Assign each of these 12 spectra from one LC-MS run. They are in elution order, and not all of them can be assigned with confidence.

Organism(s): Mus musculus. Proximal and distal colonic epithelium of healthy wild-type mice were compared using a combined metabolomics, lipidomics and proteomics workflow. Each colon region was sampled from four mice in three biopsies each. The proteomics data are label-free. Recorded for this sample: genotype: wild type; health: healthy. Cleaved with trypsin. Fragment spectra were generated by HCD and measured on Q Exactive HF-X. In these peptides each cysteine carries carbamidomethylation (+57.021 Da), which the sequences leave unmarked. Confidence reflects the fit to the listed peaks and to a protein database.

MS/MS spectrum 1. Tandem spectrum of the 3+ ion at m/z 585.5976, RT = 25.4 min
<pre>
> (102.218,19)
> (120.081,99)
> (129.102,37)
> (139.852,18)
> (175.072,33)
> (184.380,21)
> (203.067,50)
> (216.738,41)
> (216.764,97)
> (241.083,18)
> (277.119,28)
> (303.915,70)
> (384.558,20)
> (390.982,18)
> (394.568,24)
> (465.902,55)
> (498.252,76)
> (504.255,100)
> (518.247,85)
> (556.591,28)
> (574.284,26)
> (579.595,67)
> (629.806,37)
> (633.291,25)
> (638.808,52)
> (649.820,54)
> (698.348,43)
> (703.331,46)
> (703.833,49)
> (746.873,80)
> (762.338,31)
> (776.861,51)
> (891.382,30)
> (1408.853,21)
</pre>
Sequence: SDFEEKKEEEGSANR
Match confidence: high
Close rivals: n/a
Identified fragments: y(5) (504.255), y(6) +E (633.291), y(7) +E (762.338), y(8) +E (891.382), y(10)(2+) +KK (574.284), y(11)(2+) +E (638.808), y(12)(2+) +E (703.331), y(13)(2+) +F (776.861), y(13)(3+) (518.247), y(14)(3+) +D (556.591), b(2) +SD (203.067), y(11)-H2O(2+) (629.806), a(2) (175.072), prec-H2O(3+) (579.595), int(FE) (277.119), immonium F (120.081), y(12)(2+)+i (703.833)

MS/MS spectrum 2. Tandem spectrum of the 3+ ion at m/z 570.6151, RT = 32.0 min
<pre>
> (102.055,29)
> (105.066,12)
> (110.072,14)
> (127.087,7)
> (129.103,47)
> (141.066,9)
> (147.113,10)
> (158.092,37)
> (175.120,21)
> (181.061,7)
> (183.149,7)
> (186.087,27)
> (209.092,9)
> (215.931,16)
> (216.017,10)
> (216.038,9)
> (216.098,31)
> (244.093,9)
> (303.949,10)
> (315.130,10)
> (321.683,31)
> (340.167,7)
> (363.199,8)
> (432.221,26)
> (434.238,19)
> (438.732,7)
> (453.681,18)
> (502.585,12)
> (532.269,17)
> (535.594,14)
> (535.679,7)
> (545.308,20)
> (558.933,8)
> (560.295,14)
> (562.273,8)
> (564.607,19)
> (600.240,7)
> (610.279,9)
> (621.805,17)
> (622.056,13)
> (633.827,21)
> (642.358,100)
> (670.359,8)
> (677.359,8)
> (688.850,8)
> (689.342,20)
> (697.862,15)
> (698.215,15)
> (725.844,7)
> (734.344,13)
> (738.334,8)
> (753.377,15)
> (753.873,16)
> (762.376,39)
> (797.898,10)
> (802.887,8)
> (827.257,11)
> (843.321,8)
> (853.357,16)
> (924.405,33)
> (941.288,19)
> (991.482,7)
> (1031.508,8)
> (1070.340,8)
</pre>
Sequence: NAEQFKDQADKASTR selected as M+1
Match confidence: fairly high
Close rivals: n/a
Identified fragments: y(1) +R (175.120), y(3) +ST (363.199), y(4) +A (434.238), y(6) +DK (677.359), y(8)(2+) +QA (438.732), y(9) +D (991.482), y(10)(2+) +K (560.295), y(11)(2+) +F (633.827), y(12)(2+) +Q (697.862), y(13)(2+) +E (762.376), y(14)(2+) +A (797.898), y(14)(3+) (532.269), b(2) +NA (186.087), b(3) +E (315.130), y(5)-NH3 (545.308), y(12)-H2O(2+) (688.850), y(12)-NH3(2+) (689.342), y(13)-H2O(2+) (753.377), y(13)-NH3(2+) (753.873), a(2) (158.092), prec-NH3(3+) (564.607), immonium E (102.055)

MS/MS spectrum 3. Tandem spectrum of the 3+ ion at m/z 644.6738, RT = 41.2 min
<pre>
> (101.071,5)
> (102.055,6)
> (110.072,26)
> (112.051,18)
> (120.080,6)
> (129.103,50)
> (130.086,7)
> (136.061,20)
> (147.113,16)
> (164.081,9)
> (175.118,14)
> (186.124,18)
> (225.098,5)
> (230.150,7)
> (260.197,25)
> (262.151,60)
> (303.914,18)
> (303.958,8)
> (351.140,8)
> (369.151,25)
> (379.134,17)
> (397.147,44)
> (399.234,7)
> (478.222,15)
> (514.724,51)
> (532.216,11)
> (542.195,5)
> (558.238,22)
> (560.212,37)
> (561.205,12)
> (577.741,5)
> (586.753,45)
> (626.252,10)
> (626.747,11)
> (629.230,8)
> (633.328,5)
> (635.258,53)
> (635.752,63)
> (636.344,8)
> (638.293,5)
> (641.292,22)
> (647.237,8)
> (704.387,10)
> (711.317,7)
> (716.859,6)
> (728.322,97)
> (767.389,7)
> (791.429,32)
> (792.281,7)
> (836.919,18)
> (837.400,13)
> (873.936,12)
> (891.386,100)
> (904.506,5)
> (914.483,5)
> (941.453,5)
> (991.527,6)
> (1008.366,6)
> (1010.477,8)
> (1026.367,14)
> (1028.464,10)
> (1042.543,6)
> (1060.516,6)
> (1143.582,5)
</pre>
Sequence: GKGGVTGSPEASISGSKGDLK
Match confidence: fairly high
Close rivals: n/a
Identified fragments: y(1) +K (147.113), y(2) +L (260.197), y(7) (704.387), y(8) +S (791.429), y(9) +I (904.506), y(10) +S (991.527), y(15)(2+) (716.859), y(16)(2+) +T (767.389), y(19)(2+) +GGV (873.936), b(2) +GK (186.124), b(5) +GGV (399.234), b(11) (941.453), b(19)(2+) (836.919), y(1)-H2O (129.103), y(1)-NH3 (130.086), b(12)-H2O (1010.477), immonium E (102.055)

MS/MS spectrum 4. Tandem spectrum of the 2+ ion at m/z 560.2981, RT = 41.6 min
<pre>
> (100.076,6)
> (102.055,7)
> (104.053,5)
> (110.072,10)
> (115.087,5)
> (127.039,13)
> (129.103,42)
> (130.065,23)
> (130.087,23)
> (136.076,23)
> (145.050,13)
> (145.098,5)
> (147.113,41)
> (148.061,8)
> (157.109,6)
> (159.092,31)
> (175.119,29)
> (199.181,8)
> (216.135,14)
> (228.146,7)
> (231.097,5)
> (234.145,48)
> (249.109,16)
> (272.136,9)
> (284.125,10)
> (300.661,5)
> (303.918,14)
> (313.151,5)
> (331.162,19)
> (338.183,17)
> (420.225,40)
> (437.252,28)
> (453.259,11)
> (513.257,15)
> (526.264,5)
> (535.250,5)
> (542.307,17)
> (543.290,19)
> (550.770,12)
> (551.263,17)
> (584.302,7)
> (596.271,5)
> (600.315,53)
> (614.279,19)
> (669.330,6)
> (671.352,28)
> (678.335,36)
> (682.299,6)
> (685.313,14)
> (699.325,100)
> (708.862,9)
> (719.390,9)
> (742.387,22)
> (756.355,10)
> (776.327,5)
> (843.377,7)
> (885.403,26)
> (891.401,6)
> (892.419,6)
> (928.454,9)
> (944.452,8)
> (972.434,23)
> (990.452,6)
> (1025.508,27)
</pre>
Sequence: TEAVIGTDVSK
Match confidence: fairly high
Close rivals: n/a
Identified fragments: y(1) +K (147.113), y(2) +S (234.145), y(7) (719.390), b(2) +TE (231.097), y(1)-H2O (129.103), y(1)-NH3 (130.087), y(2)-H2O (216.135), b(3)-H2O (284.125), immonium E (102.055)
Likely interfering peptide: RAPQMDWSK [z=2] - b(2) (228.146), y(3) (420.225), b(4) (453.259), y(4) (535.250), b(6) (699.325), b(7) (885.403), y(7) (891.401), b(8) (972.434)

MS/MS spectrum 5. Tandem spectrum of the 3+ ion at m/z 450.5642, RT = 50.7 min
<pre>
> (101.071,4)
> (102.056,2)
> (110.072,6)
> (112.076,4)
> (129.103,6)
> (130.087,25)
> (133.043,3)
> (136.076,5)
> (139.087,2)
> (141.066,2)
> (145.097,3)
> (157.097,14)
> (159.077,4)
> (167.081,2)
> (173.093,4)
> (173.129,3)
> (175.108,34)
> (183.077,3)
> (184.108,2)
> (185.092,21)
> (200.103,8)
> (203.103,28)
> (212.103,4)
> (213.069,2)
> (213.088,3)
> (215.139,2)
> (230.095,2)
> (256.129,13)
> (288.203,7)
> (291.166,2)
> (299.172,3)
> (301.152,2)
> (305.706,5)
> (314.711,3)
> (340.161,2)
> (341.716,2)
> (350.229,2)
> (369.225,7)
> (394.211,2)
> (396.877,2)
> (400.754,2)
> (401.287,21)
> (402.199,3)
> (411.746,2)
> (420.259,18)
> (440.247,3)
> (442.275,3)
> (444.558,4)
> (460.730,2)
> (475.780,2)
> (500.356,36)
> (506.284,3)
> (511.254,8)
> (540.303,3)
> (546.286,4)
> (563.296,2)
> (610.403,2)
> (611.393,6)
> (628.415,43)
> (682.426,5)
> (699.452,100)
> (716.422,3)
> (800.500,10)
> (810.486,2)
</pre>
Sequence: QSITDELKQCK
Match confidence: fairly high
Close rivals: n/a
Identified fragments: y(4) (563.296), y(7)(2+) +DEL (460.730), y(8)(2+) +T (511.254), y(1)-H2O (129.103), y(1)-NH3 (130.087), y(6)-H2O(2+) (394.211), a(1) (101.071), prec-H2O(3+) (444.558), immonium E (102.056), immonium C(cam) (133.043)
Likely interfering peptide: TTAQVLIR [z=2] - b(2) (203.103), y(2) (288.203), y(3) (401.287), b(4) (402.199), y(4) (500.356), y(5) (628.415), y(6) (699.452), y(7) (800.500)

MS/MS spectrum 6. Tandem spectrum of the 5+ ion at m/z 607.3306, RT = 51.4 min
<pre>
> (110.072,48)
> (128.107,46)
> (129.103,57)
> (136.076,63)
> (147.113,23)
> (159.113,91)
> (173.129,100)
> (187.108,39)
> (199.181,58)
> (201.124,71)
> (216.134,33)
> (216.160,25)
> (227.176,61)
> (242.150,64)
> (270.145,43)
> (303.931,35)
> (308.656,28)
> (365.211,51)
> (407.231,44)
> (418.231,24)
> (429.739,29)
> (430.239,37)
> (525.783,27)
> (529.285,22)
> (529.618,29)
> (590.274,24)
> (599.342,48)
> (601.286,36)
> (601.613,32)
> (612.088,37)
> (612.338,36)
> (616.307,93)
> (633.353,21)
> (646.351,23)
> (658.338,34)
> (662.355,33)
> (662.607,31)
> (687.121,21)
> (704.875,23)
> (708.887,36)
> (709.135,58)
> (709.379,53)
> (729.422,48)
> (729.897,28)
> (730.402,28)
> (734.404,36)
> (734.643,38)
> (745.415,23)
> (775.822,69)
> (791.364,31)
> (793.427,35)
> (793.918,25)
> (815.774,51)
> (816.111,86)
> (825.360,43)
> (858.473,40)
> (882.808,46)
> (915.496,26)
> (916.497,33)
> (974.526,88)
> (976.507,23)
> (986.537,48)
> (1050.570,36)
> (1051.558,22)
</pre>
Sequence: VTSVSNPTIKPHSVPSHTLPSHPLTPSSK
Match confidence: fairly high
Close rivals: n/a
Identified fragments: y(1) +K (147.113), y(4) +PSS (418.231), y(7) +PLT (729.422), y(7)(2+) (365.211), y(10) +PSH (1050.570), y(10)(2+) (525.783), y(15)(2+) (793.427), y(15)(3+) (529.285), y(23)(3+) (815.774), y(25)(3+) +SN (882.808), b(2) +VT (201.124), y(1)-H2O (129.103), y(2)-H2O (216.134), b(3)-H2O (270.145), a(2) (173.129), immonium H (110.072), y(15)(3+)+i (529.618), y(23)(3+)+i (816.111)

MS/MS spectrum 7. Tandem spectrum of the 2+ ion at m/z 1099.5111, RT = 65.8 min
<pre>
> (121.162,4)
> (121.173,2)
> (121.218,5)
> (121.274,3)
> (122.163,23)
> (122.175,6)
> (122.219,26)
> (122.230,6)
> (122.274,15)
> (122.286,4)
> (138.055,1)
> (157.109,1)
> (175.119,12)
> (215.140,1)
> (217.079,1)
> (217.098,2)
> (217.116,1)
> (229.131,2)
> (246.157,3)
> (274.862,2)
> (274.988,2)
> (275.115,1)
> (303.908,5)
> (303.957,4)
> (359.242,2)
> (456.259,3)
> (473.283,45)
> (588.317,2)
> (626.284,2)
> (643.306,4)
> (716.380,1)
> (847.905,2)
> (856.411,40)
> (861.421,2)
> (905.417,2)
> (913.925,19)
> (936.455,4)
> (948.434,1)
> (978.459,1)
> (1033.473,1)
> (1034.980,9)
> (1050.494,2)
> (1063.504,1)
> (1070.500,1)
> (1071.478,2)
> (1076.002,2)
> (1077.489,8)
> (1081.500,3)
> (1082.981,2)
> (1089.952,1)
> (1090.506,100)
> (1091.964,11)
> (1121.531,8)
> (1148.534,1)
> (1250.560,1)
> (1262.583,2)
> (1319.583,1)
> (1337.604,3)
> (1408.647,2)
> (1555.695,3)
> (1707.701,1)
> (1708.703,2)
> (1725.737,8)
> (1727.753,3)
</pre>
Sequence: ELEDRFASEANGYQDNIAR
Match confidence: high
Close rivals: n/a
Identified fragments: y(1) +R (175.119), y(2) +A (246.157), y(3) +I (359.242), y(4) +N (473.283), y(5) +D (588.317), y(6) +Q (716.380), y(8) +GY (936.455), y(9) +N (1050.494), y(10) +A (1121.531), y(11) +E (1250.560), y(12) +S (1337.604), y(13) +A (1408.647), y(14) +F (1555.695), y(15)(2+) +R (856.411), y(16)(2+) +D (913.925), y(17)(2+) +E (978.459), y(18)(2+) +L (1034.980), b(5) (643.306), b(7) +FA (861.421), b(8) +S (948.434), b(9) +E (1077.489), b(10) +A (1148.534), b(11) +N (1262.583), b(12) +G (1319.583), b(15) +YQD (1725.737), y(1)-H2O (157.109), y(2)-NH3 (229.131), y(4)-NH3 (456.259), y(9)-NH3 (1033.473), y(15)-NH3(2+) (847.905), y(16)-NH3(2+) (905.417), b(5)-NH3 (626.284), b(15)-H2O (1707.701), b(15)-NH3 (1708.703), a(2) (215.140), prec-H2O(2+) (1090.506)

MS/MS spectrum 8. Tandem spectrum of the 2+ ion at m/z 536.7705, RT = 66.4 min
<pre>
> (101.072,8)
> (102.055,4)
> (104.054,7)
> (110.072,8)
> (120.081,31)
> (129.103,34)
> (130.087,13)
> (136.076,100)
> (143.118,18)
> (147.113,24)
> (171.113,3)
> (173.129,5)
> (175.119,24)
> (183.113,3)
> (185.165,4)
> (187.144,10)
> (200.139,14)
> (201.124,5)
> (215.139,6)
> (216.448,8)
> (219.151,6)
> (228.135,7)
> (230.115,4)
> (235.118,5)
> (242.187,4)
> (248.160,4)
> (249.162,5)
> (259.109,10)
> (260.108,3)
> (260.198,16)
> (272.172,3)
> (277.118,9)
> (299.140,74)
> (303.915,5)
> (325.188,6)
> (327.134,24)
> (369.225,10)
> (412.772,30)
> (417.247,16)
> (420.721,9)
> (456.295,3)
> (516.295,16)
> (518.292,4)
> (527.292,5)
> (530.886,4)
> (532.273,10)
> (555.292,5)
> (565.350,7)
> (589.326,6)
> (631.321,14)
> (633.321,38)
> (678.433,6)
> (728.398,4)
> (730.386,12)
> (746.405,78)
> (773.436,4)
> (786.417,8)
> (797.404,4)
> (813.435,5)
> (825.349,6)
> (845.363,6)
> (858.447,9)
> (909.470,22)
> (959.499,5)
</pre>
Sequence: YYLTDIER
Match confidence: high
Close rivals: n/a
Identified fragments: y(1) +R (175.119), y(3) +IE (417.247), y(4) +D (532.273), y(5) +T (633.321), y(6) +L (746.405), y(7) +Y (909.470), b(2) +YY (327.134), y(6)-H2O (728.398), a(2) (299.140), int(LT-CO) (187.144), int(LT) (215.139), immonium E (102.055), immonium Y (136.076)

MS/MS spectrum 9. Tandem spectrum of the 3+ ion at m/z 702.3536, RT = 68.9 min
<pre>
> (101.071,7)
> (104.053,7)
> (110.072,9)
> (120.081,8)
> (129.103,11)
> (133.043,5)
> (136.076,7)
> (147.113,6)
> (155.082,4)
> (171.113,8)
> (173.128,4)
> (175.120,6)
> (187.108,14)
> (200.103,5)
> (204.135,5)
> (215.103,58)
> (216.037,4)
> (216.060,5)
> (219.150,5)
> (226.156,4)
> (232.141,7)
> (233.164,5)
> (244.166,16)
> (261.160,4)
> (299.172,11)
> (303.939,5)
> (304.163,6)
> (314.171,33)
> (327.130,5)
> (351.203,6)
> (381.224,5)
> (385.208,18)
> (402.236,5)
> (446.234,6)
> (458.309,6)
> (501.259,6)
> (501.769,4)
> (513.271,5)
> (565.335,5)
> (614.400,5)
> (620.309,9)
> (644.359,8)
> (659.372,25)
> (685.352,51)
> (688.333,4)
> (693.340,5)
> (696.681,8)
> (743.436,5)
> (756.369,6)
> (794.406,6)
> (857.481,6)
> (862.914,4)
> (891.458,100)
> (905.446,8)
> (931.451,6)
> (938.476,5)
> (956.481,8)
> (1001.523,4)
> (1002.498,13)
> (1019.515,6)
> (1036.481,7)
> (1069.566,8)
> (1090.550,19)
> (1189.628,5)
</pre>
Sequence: DNIRQEISIMNCLHHPK
Match confidence: high
Close rivals: n/a
Identified fragments: y(1) +K (147.113), y(2) +P (244.166), y(3) +H (381.224), y(7) (905.446), y(8) +M (1036.481), b(6) (756.369), b(8) +IS (956.481), b(9) +I (1069.566), b(14)(2+) (862.914), b(15)(2+) +H (931.451), y(1)-H2O (129.103), y(2)-H2O (226.156), y(4)-NH3 (501.259), prec-NH3(3+) (696.681), immonium Q (101.071), immonium M (104.053), immonium H (110.072), immonium C(cam) (133.043)

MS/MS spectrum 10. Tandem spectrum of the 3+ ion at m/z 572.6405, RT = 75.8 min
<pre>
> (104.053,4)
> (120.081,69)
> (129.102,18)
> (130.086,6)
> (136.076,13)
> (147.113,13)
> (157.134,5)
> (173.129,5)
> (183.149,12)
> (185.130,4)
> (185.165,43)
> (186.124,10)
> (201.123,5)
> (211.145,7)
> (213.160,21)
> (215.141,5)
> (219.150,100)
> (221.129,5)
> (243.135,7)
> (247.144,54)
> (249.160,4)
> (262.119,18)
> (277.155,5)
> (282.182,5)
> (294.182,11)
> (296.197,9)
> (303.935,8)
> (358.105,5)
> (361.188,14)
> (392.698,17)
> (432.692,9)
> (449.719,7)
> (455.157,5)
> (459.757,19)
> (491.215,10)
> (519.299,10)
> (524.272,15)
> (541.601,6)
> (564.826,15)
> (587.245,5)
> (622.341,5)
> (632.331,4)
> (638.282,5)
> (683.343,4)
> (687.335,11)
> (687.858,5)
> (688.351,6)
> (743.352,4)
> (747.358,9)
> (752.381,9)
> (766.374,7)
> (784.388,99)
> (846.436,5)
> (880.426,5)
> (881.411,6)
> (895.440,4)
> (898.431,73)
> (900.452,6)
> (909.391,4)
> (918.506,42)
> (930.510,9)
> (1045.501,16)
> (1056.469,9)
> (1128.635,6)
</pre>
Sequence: VLEMDPLPSSKPFQK
Match confidence: high
Close rivals: n/a
Identified fragments: y(1) +K (147.113), y(4) +PFQ (519.299), y(8) (918.506), y(8)(2+) (459.757), y(10) +PL (1128.635), y(10)(2+) (564.826), y(11)(2+) +D (622.341), y(12)(2+) +M (687.858), y(13)(2+) +E (752.381), b(2) +VL (213.160), y(1)-H2O (129.102), y(1)-NH3 (130.086), a(2) (185.165), immonium M (104.053), immonium F (120.081)

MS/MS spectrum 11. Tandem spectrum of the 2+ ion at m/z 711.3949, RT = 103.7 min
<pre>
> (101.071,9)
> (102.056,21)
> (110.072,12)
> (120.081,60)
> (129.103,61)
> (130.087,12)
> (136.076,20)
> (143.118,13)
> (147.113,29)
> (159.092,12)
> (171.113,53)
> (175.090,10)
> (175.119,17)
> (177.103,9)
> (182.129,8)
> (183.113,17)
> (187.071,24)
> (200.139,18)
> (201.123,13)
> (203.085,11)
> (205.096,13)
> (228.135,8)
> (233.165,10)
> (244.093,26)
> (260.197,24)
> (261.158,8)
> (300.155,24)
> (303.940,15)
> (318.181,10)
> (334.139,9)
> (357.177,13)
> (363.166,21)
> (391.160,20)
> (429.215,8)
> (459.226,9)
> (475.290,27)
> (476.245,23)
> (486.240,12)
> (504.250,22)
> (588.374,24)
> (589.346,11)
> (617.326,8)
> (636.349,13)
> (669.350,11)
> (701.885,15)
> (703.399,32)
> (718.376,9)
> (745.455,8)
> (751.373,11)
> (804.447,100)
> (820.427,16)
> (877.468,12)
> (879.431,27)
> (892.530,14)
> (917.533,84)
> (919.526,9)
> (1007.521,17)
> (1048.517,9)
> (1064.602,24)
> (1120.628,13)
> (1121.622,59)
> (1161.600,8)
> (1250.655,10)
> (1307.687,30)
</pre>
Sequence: IGEGFLTDLSQLK selected as M+1
Match confidence: fairly high
Close rivals: n/a
Identified fragments: y(1) +K (147.113), y(2) +L (260.197), y(4) +SQ (475.290), y(5) +L (588.374), y(6) +D (703.399), y(7) +T (804.447), y(8) +L (917.533), y(9) +F (1064.602), y(10) +G (1121.622), y(11) +E (1250.655), y(12) +G (1307.687), b(2) +IG (171.113), b(3) +E (300.155), b(4) +G (357.177), b(5) +F (504.250), b(6) +L (617.326), b(7) +T (718.376), y(1)-H2O (129.103), y(1)-NH3 (130.087), b(5)-H2O (486.240), a(2) (143.118), prec-H2O(2+) (701.885), int(GF-CO) (177.103), int(LS-H2O) (183.113), int(GE) (187.071), int(LS) (201.123), int(GF) (205.096), int(FL-CO) (233.165), int(GEG) (244.093), int(FL) (261.158), int(GFL) (318.181), int(EGF) (334.139), int(GEGF) (391.160), immonium Q (101.071), immonium E (102.056), immonium F (120.081)

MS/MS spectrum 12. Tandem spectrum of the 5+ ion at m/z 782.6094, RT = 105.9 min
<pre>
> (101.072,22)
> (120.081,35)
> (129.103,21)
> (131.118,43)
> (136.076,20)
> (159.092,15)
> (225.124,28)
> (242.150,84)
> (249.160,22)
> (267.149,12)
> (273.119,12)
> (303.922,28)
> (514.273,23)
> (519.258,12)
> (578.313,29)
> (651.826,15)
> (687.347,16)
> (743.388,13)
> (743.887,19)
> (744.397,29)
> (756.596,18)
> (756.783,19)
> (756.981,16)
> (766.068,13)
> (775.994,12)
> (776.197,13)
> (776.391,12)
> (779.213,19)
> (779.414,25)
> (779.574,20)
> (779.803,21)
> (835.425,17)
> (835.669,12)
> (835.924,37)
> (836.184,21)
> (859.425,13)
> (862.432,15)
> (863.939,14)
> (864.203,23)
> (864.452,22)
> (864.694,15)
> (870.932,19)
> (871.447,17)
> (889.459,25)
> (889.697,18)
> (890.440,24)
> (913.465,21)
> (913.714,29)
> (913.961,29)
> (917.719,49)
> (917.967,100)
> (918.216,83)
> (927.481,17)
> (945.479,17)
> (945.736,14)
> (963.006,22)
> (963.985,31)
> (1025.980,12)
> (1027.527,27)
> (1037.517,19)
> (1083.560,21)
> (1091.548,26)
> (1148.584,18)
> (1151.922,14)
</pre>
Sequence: LQNTLNEQRVEFAALQEALAHALTEKEGTDQELAK
Match confidence: low
Close rivals: n/a
Identified fragments: y(15)(2+) (835.425), y(16)(2+) +A (870.932), y(17)(2+) +L (927.481), y(18)(2+) +A (963.006), y(19)(2+) +E (1027.527), y(20)(2+) +Q (1091.548), b(2) +LQ (242.150), b(15)(2+) (864.452), y(1)-H2O (129.103), y(16)-NH3(2+) (862.432), b(2)-NH3 (225.124), prec-NH3(5+) (779.213), immonium Q (101.072), immonium F (120.081), prec-NH3(5+)+i (779.414)